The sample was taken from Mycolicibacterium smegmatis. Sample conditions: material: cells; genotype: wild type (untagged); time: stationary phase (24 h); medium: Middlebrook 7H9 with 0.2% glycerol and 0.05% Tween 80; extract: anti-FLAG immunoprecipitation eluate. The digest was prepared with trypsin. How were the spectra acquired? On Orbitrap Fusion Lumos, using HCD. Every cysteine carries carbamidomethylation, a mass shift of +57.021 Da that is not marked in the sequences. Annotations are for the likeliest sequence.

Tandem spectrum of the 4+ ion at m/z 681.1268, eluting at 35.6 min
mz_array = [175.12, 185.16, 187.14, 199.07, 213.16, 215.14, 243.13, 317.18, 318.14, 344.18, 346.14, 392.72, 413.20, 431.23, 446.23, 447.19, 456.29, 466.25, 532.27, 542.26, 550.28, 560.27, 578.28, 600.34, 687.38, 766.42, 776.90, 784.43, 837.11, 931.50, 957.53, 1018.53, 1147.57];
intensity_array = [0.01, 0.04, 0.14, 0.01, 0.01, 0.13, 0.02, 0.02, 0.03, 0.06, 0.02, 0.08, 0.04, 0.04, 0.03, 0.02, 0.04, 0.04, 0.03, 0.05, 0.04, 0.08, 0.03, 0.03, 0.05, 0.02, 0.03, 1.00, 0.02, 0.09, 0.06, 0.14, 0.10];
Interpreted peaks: 175.12 -> y1 +R; 957.53 -> y9; 837.11 -> y24+++; 213.16 -> b2 +VI; 600.34 -> y6-H2O; 185.16 -> a2
Top hit: VIAVDANPDRGTLSQKVPLETAATVR
Confidence: low, 60%
Measured neutral mass: 2720.478 Da
Apparently also in the isolation window: TLESFPSGSPAIR (2+, m/z 681.36): 215.14 -> b2; 344.18 -> b3; 456.29 -> y4; 578.28 -> b5; 687.38 -> y7; 784.43 -> y8; 931.50 -> y9; 1018.53 -> y10; 1147.57 -> y11